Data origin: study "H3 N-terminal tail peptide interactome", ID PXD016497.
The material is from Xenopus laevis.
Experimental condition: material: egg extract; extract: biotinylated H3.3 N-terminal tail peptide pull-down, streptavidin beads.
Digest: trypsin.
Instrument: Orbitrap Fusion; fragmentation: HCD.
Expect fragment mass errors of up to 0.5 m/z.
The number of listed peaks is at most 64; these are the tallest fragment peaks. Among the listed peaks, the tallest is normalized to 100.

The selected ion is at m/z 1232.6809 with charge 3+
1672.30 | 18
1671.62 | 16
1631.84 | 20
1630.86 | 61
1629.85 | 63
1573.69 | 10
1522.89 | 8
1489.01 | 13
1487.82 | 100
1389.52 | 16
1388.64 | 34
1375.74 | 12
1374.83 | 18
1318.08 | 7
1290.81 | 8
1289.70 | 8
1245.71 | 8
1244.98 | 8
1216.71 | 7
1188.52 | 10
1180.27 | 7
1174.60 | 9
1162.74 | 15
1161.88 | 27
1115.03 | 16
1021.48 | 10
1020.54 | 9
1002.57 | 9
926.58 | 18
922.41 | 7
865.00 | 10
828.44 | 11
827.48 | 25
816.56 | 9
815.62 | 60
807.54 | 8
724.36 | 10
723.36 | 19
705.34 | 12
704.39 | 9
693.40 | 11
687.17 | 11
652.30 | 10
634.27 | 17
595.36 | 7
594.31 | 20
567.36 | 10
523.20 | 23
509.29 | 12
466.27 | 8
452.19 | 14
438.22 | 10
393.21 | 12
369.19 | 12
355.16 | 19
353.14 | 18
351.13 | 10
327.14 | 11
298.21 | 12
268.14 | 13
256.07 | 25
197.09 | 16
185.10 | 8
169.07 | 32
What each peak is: y7 at 827.48, y8 at 926.58, y11 at 1289.70, y15 at 1629.85, y15 2+ at 815.62, y16 2+ at 865.00, y20 2+ at 1021.48, y23 2+ at 1161.88, y30 2+ at 1487.82, y31 2+ at 1522.89, y32 2+ at 1573.69, y34 2+ at 1671.62, y36 3+ at 1180.27, b3 at 256.07, b4 at 355.16, b5 at 452.19, b7 at 652.30, b8 at 723.36, b13 at 1188.52, b15 at 1374.83, y25-H2O 2+ at 1245.71, b7-H2O at 634.27, b8-H2O at 705.34, y12 or y28 2+ at 1388.64, b8 isotope at 724.36, y7 isotope at 828.44, y11 isotope at 1290.81, b15 isotope at 1375.74, y15 isotope at 1630.86
Best hit: SAPVPVTAPTPAVSVPSPAVAAVPSGVFTDVPISNIRK
Match confidence: 0.90
Modifications: none | Formula: C168H275N43O50 | Mass error: -2.4 ppm | Explained intensity: 60% | Bonds covered: 15 of 37 | Source protein: Dihydrolipoamide acetyltransferase component of pyruvate dehydrogenase complex (XELAEV_18000304mg, A0A974BQI0) | Neutral mass: 3695.021 Da | Residues whose order the peaks leave open: S1-A2, P9-V13, S14-V15, P16-P18, A19-A22, P24-V27, F28-D30, P32-K38